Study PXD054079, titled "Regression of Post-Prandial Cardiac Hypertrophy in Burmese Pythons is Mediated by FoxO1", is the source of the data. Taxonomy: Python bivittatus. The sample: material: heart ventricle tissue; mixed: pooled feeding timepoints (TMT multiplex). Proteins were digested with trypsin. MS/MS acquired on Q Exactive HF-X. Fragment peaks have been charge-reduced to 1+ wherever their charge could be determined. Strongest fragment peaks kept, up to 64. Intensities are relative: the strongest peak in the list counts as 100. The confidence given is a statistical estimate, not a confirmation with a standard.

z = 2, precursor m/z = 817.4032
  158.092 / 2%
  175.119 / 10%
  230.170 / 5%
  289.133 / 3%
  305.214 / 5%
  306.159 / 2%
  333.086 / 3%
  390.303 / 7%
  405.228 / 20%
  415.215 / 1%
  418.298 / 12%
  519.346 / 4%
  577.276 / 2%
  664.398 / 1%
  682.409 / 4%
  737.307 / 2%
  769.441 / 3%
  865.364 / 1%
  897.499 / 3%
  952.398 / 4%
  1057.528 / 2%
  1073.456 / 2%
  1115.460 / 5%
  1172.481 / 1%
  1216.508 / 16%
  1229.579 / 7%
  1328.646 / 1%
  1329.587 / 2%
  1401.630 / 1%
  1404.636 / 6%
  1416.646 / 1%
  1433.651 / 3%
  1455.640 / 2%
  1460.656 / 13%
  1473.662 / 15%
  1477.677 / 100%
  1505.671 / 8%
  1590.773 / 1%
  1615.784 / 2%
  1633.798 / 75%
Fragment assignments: 158.09: y(1)-NH3 | 175.12: y(1) | 289.13: y(2)-NH3 | 305.21: whole tag | 306.16: y(2) | 333.09: int. C(cam)GD | 390.30: a(1) | 405.23: y(3) | 418.30: b(1) | 519.35: b(2) | 577.28: y(5) | 664.40: b(3)-H2O | 682.41: b(3) | 737.31: y(6) | 769.44: b(4) | 865.36: y(7) | 897.50: b(5) | 952.40: y(8) | 1057.53: b(6) | 1115.46: y(9) | 1216.51: y(10) | 1229.58: b(8) | 1328.65: b(9) | 1633.80: precursor
Sequence: (tmtpro)-ITYSQC(cam)GDVMR
Reliability: firm, 99%
Other contenders: none in contention
PTMs: a TMTpro tag on the N-terminus and carbamidomethylation on C6; Molecular formula: C62[13C]7H113N17[15N]2O22S2; Monoisotopic mass: 1632.7925 Da; Backbone bonds with an ion: 9 of 10; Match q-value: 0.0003; From protein: Calglandulin (MYL4, A0A9F2NPL7); Position in protein: 69-79; Stretches of unproven order: G7-D8